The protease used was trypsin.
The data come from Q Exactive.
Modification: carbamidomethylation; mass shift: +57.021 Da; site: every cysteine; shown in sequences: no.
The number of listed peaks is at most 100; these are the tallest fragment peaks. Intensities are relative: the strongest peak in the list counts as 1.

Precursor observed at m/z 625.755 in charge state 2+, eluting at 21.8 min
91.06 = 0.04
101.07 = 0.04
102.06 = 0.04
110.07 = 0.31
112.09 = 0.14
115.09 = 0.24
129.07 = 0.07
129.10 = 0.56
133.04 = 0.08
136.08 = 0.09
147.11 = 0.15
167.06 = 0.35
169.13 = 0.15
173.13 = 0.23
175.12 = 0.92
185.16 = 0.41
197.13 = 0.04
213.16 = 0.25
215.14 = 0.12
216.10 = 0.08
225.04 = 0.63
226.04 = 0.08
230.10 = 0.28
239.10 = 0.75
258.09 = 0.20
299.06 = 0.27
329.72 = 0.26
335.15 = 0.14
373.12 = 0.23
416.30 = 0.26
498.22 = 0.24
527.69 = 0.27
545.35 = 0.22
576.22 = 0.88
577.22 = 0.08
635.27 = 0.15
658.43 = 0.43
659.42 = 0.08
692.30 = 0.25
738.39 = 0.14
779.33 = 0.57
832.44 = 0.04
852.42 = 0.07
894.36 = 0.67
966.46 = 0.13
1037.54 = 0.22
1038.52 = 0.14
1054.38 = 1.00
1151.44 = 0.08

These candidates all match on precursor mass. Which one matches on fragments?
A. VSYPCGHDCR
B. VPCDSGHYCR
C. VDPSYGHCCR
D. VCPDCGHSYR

The answer is B, VPCDSGHYCR.

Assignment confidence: 99%
Assignments:
- imm(H), 110.07
- imm(R-NH3), 112.09
- imm(C(cam)), 133.04
- imm(Y), 136.08
- a2, 169.13
- y1, 175.12
- b2, 197.13
- internal PC-CO, 230.10
- internal PC, 258.09
- y2, 335.15
- internal PCD, 373.12
- y3, 498.22
- y8++, 527.69
- y9++, 576.22
- y4, 635.27
- y5, 692.30
- y6, 779.33
- y7, 894.36
- y8, 1054.38
- y9, 1151.44